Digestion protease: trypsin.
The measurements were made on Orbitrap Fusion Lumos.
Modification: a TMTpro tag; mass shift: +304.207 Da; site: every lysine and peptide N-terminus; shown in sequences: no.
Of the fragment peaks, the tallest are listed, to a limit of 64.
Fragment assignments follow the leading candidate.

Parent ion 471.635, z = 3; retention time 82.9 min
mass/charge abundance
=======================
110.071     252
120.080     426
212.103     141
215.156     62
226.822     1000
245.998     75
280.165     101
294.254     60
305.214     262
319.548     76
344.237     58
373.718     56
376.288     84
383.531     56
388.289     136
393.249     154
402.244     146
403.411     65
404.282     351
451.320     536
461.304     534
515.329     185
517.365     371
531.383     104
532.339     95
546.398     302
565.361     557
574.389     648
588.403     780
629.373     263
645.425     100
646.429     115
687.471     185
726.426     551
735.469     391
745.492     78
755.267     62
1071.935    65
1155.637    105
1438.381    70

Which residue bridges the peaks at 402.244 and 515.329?
Taking the difference yields 113.085, in agreement with leucine or isoleucine (L/I), residue mass 113.084.

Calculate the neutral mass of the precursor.
The m/z less the proton mass (1.00728), all multiplied by 3, is 1411.883 Da.

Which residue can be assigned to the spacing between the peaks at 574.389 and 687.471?
The spacing of 113.082 matches leucine or isoleucine (L/I), whose residue mass is 113.084.

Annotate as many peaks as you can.
- 402.244: y3
- 515.329: y4
- 629.373: y5
- 726.426: y6
- 404.282: b1
- 461.304: b2
- 574.389: b3
- 687.471: b4
- 376.288: a1
- 546.398: a3
- 305.214: intact tag

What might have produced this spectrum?
VGLLPNLINR (confidence 0.99)

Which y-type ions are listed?
y3, y4, y5 and y6.

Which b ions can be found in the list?
b1, b2, b3 and b4.